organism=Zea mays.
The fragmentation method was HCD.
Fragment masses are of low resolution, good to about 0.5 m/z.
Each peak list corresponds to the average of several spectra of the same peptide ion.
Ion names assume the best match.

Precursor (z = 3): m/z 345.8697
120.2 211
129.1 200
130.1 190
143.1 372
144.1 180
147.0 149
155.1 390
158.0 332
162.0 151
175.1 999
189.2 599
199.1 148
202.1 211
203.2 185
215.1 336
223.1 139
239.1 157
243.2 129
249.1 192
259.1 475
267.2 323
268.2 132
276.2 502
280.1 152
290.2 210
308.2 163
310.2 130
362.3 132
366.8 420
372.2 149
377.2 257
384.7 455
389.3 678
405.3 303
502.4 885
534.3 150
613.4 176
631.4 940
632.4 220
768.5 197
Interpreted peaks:
175.1 → y1
276.2 → y2
389.3 → y3
502.4 → y4
631.4 → y5
768.5 → y6
384.7 → y6^2+
155.1 → b2
405.3 → b4
534.3 → b5
632.4 → y5 M+1
Possible peptides:
* PGIHELLTR	0.99
Modified residues: none
Theoretical neutral mass: 1034.5873 Da
Share of listed intensity explained: 46%
Backbone bonds with an ion: 7 of 8
Order not fixed by the main ion series: P1-G2